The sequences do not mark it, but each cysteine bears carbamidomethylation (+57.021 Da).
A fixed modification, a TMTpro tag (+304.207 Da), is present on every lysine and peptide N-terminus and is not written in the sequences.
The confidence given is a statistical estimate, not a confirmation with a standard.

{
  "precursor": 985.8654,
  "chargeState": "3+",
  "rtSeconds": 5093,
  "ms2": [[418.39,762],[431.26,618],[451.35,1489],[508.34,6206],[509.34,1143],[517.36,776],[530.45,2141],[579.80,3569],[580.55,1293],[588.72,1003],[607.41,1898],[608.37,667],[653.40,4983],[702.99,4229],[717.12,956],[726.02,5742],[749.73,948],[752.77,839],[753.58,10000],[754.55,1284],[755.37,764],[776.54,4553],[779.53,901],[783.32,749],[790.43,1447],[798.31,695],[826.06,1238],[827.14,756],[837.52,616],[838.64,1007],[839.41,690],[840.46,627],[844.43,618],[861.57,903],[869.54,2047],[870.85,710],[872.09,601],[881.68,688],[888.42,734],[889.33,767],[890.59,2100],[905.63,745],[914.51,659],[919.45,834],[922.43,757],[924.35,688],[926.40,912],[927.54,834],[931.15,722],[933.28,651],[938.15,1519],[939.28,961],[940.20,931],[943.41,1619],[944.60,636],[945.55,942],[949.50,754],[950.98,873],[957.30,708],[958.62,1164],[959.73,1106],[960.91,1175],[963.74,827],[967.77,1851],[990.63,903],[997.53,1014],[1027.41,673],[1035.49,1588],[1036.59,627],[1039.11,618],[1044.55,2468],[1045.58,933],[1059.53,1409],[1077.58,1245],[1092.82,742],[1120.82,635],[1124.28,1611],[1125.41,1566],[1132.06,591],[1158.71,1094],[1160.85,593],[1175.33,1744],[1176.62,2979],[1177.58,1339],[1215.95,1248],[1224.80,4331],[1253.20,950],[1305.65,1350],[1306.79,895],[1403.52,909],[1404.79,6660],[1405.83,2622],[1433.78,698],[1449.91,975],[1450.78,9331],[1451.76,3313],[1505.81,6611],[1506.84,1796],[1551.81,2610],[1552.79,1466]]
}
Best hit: IVSGEAESVEVTPENLQDFVGK
Match confidence: near certain, 99%
Also possible: none
Chemical formula: C118[13C]14H213N27[15N]4O44
Calculated mass: 2954.5734 Da
Matched intensity: 63%
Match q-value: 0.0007
Protein: Lon protease homolog, mitochondrial (LONP1, P36776)
Neutral mass: 2954.574 Da
Order not fixed by the main ion series: S3-E5, P13-L16, D18-F19
Identified fragments: b1 at 418.39 | y1 at 451.35 | y2 at 508.34 | y2 M+1 at 509.34 | b2 at 517.36 | y3 at 607.41 | y3 M+1 at 608.37 | b10^2 at 653.40 | b11^2 at 702.99 | y10^2 at 726.02 | b12^2 at 753.58 | y11^2 at 776.54 | b5 at 790.43 | y12^2 at 826.06 | b6 at 861.57 | y5 at 869.54 | y13^2 at 890.59 | b15-H2O^2 at 914.51 | y14-H2O^2 at 931.15 | b7 at 990.63 | y6 at 997.53 | y16-H2O^2 at 1039.11 | b8-H2O at 1059.53 | b8 at 1077.58 | b9-H2O at 1158.71 | b19^2 at 1175.33 | b9 or y19^2 at 1176.62 | b20^2 or y8 at 1224.80 | b21^2 at 1253.20 | b10 at 1305.65 | b10 M+1 at 1306.79 | b11 at 1404.79 | b11 M+1 at 1405.83 | y10-NH3 at 1433.78 | y10 at 1450.78 | y10 M+1 at 1451.76 | b12 at 1505.81 | b12 M+1 at 1506.84 | y11 at 1551.81 | y11 M+1 at 1552.79

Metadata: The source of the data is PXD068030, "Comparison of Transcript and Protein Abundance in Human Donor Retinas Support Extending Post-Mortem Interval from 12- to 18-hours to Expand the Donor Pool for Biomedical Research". The sample is from Homo sapiens. The sample: material: retina (macular punch inferior to fovea); mixed in multiplex: post-mortem interval 12 h and 18 h, 7 donors; fraction: high pH fraction 23% acetonitrile. The protein sample was treated with trypsin for digestion. Instrument = Orbitrap Eclipse; fragmentation = CID. The fragment scans are low resolution (about ±0.5 m/z).